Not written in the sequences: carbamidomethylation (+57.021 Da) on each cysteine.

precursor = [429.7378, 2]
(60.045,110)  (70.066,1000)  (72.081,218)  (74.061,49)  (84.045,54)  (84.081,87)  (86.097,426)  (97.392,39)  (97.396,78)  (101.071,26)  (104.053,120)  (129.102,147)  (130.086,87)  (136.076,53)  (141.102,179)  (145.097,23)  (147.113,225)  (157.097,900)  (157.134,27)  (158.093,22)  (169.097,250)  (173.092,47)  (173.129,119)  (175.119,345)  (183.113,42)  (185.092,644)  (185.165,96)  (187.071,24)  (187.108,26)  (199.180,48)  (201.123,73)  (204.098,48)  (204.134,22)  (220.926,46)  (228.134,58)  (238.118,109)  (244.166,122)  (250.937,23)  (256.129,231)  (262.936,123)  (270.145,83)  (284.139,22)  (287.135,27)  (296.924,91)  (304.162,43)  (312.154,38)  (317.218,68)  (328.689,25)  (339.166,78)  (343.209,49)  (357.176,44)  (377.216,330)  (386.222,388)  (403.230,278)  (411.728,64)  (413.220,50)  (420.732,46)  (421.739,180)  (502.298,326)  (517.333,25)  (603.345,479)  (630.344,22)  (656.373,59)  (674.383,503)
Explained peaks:
  60.045 a1+
  70.066 immonium P
  72.081 immonium V
  74.061 immonium T
  84.045 immonium E-H2O
  141.102 int(PA-CO)
  145.097 int(AT-CO)
  157.097 a2+
  158.093 y1-NH3+
  169.097 int(PA)
  173.092 int(AT)
  173.129 int(TV-CO)
  175.119 y1+
  183.113 int(TV-H2O)
  185.092 b2+
  201.123 int(TV)
  228.134 a3+
  238.118 b3-H2O+
  256.129 b3+
  270.145 int(PAT)
  287.135 y2-NH3+
  304.162 y2+
  328.689 y6-H2O++
  339.166 b4-H2O+
  357.176 b4+
  377.216 y7-H2O++
  386.222 y7++
  403.230 y3+
  420.732 parent-H2O++
  502.298 y4+
  603.345 y5+
  656.373 y6-H2O+
  674.383 y6+
Peptide candidates: {"SPATVVER": "99%"}
PTMs: none
Mass error: +0.4 ppm
Share of listed intensity explained: 74%
Bond coverage: 7 of 7
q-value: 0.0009
From protein: Alpha-glucosidase (PLOB_00004535, A0ABN8N9R5)
Precursor neutral mass: 857.461 Da
Residues the ladder does not order: none

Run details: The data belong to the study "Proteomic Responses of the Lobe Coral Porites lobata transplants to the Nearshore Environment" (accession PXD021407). The sample originates from Porites lobata. Conditions of this sample: material: coral fragment; extract: host S9 post-mitochondrial protein fraction, tryptic digest. Digestion enzyme: trypsin. Peptides were fragmented with HCD and the spectra were recorded on Q Exactive.